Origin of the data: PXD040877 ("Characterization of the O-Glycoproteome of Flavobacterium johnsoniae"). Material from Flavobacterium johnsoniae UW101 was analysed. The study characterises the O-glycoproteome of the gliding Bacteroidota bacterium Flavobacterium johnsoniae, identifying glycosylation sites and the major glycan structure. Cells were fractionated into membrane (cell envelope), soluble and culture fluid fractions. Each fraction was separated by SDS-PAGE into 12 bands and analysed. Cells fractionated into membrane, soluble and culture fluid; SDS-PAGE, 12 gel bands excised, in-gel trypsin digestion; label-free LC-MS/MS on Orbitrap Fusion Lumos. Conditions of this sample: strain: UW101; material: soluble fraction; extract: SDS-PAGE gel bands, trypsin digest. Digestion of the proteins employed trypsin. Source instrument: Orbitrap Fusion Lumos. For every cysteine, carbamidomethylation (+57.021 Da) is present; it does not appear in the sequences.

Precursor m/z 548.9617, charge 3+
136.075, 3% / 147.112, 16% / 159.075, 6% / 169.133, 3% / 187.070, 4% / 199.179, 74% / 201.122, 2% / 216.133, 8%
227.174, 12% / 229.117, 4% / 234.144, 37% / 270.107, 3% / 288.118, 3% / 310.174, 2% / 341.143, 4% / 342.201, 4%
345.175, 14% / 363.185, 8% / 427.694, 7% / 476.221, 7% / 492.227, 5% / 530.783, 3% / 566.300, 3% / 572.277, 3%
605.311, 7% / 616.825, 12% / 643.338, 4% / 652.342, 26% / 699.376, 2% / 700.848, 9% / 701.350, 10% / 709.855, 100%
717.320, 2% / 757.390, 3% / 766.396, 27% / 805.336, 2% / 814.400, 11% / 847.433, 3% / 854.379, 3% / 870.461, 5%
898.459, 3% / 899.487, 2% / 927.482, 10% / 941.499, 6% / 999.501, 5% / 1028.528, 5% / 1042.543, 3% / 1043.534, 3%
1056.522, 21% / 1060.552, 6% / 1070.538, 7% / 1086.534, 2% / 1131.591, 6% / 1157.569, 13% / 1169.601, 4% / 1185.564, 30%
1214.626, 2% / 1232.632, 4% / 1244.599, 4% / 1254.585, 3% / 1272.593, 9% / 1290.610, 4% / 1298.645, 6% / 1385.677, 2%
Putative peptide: IIDATAGRLELEESK
Probability: 0.99
PTMs: none
Elemental formula: C70H121N19O26
Calculated monoisotopic mass: 1643.8730 Da
Precursor error: -5.9 ppm
Bonds covered: 12 of 14
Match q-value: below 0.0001
Protein: Beta-ketoacyl-[acyl-carrier-protein] synthase III (fabH, A5FM89)
Residues: 262-276
Residues whose order the peaks leave open: G7-R8, L9-E10
Interpreted peaks:
136.075, 3% = unknown / 147.112, 16% = y1 / 159.075, 6% = int DA-CO / 169.133, 3% = unknown / 187.070, 4% = int DA / 199.179, 74% = a2 / 201.122, 2% = int ID-CO / 216.133, 8% = y2-H2O
227.174, 12% = b2 / 229.117, 4% = int ID / 234.144, 37% = y2 / 270.107, 3% = int DAT-H2O / 288.118, 3% = int DAT / 310.174, 2% = unknown / 341.143, 4% = unknown / 342.201, 4% = b3
345.175, 14% = y3-H2O / 363.185, 8% = y3 / 427.694, 7% = unknown / 476.221, 7% = unknown / 492.227, 5% = y4 / 530.783, 3% = y9++ / 566.300, 3% = y10++ / 572.277, 3% = unknown
605.311, 7% = y5 / 616.825, 12% = y11++ / 643.338, 4% = y12-H2O++ / 652.342, 26% = y12++ / 699.376, 2% = unknown / 700.848, 9% = y13-H2O++ / 701.350, 10% = y13-H2O++ isotope / 709.855, 100% = y13++
717.320, 2% = y6-NH3 / 757.390, 3% = y14-H2O++ / 766.396, 27% = y14++ / 805.336, 2% = unknown / 814.400, 11% = unknown / 847.433, 3% = y7 / 854.379, 3% = unknown / 870.461, 5% = unknown
898.459, 3% = unknown / 899.487, 2% = unknown / 927.482, 10% = unknown / 941.499, 6% = unknown / 999.501, 5% = unknown / 1028.528, 5% = unknown / 1042.543, 3% = y9-H2O / 1043.534, 3% = y9-NH3
1056.522, 21% = unknown / 1060.552, 6% = y9 / 1070.538, 7% = unknown / 1086.534, 2% = unknown / 1131.591, 6% = y10 / 1157.569, 13% = unknown / 1169.601, 4% = unknown / 1185.564, 30% = unknown
1214.626, 2% = y11-H2O / 1232.632, 4% = y11 / 1244.599, 4% = unknown / 1254.585, 3% = unknown / 1272.593, 9% = unknown / 1290.610, 4% = unknown / 1298.645, 6% = unknown / 1385.677, 2% = unknown